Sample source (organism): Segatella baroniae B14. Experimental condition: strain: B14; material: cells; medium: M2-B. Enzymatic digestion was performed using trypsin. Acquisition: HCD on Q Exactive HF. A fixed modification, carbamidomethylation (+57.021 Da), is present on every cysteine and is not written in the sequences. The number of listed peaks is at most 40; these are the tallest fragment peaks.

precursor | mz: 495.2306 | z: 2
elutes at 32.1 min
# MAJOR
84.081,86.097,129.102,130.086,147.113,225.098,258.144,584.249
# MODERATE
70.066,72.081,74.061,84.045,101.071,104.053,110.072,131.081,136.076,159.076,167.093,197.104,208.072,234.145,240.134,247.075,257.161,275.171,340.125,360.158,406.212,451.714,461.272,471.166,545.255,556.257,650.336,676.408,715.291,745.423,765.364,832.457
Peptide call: SHDMLMQK (confident)
Chemical formula: C40H68N12O13S2
Calculated mass: 988.4470 Da
Error: -0.4 ppm
Bonds covered: 7 of 7
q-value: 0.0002
Source protein: TonB-dependent receptor (PBR_0283, D8DV04)
Position in protein: 855-862
Species: Segatella baroniae
Order not fixed by the main ion series: none
What each peak is: 84.05 -> imm Q-17 | 84.08 -> imm K-17 | 86.10 -> imm L/I | 101.07 -> imm Q | 104.05 -> imm M | 110.07 -> imm H | 129.10 -> y(1)-18 | 130.09 -> y(1)-17 | 147.11 -> y(1) | 197.10 -> a(2) | 225.10 -> b(2) | 247.08 -> int DM | 257.16 -> y(2)-18 | 258.14 -> y(2)-17 | 275.17 -> y(2) | 340.13 -> b(3) | 360.16 -> int DML | 406.21 -> y(3) | 451.71 -> y(7)(2+) | 471.17 -> b(4) | 556.26 -> a(5) | 584.25 -> b(5) | 650.34 -> y(5) | 715.29 -> b(6) | 765.36 -> y(6)